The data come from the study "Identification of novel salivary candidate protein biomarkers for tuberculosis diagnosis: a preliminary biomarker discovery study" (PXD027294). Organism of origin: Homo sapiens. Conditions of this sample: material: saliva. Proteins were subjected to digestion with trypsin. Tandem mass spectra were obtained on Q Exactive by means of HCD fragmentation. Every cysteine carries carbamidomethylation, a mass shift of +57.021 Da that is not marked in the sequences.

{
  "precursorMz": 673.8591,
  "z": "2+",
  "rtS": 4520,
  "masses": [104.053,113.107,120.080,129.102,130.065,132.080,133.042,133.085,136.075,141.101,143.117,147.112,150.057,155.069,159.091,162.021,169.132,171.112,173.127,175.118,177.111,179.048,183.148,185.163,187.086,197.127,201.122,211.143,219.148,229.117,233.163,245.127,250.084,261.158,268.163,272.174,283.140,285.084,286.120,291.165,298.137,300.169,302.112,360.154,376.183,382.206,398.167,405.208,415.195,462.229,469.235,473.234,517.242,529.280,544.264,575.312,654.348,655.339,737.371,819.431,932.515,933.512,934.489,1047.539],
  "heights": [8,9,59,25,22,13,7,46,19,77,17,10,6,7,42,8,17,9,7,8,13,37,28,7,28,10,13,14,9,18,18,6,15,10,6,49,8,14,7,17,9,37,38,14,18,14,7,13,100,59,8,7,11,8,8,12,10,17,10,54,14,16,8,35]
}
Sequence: LWDLFPIGNSGK
How sure: firm, 99%
Could also be: none close
Modified residues: none
Formula: C64H95N15O17
Theoretical neutral mass: 1345.7030 Da
Error: +0.5 ppm
Matched intensity: 63%
Protein: Alpha-2-macroglobulin-like protein 1 (A2ML1, A8K2U0)
Protein positions: 738-749
Residues whose order the peaks leave open: L1-W2, F5-P6, S10-G11
Fragment annotation:
imm(F)	120.080
y1-H2O+	129.102
internal-IG-CO	143.117
y1+	147.112
imm(W)	159.091
internal-IG	171.112
internal-PI-CO	183.148
internal-DL-CO	201.122
internal-PI	211.143
internal-DL	229.117
internal-LF-CO	233.163
internal-FP	245.127
internal-LF	261.158
internal-PIG	268.163
a2+	272.174
y3+	291.165
b2+	300.169
internal-WD	302.112
internal-DLF	376.183
internal-PIGN	382.206
y4+	405.208
b3+	415.195
y5+	462.229
internal-PIGNS	469.235
internal-DLFP	473.234
y6+	575.312
y7-H2O+	654.348
y7-NH3+	655.339
y8+	819.431
y9+	932.515
y9+ iso1	933.512
y10+	1047.539